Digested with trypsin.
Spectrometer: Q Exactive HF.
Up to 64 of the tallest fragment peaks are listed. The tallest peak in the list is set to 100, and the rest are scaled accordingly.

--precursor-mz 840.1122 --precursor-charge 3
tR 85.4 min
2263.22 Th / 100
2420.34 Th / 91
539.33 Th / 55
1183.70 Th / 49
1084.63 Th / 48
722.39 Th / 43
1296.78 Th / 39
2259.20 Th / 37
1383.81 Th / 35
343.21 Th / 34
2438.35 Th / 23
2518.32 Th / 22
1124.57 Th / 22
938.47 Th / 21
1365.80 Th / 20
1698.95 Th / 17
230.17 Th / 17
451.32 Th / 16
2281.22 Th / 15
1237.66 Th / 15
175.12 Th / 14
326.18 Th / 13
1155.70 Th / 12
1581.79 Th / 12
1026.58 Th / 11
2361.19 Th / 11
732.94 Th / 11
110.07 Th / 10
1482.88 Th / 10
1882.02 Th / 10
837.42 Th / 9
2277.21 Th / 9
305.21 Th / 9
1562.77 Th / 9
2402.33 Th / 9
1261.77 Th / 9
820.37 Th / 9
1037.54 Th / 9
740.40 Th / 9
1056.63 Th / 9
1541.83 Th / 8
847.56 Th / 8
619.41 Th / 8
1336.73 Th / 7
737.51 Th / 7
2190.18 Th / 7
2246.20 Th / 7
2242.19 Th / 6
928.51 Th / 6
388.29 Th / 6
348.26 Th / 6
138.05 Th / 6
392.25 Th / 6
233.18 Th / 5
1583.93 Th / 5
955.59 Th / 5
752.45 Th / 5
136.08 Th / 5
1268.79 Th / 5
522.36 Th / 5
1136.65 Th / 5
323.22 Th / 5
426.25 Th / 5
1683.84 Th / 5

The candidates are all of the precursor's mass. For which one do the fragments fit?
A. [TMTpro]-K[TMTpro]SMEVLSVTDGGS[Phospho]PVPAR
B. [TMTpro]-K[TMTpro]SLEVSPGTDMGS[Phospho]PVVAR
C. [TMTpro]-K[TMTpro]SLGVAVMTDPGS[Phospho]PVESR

(A)
Matched b and y ions per candidate: 13 for A, 2 for B and 2 for C.

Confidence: firm, 99%
Peak annotations: 175.12 is y1+; 343.21 is y3+; 539.33 is y5+; 820.37 is y8+; 737.51 is b1+; 955.59 is b3+; 1084.63 is b4+; 1183.70 is b5+; 1296.78 is b6+; 1383.81 is b7+; 1482.88 is b8+; 1583.93 is b9+; 1698.95 is b10+; 326.18 is y3-NH3+; 722.39 is y8-H3PO4+; 837.42 is y9-H3PO4+; 938.47 is y10-H3PO4+; 1037.54 is y11-H3PO4+; 1124.57 is y12-H3PO4+; 1237.66 is y13-H3PO4+; 1336.73 is y14-H3PO4+; 1683.84 is y17-H3PO4+; 1365.80 is b7-H2O+; 732.94 is b8-H2O++; 1882.02 is b13-H3PO4+; 1056.63 is a4+; 1155.70 is a5+; 1268.79 is a6+; 2518.32 is precursor+; 305.21 is whole tag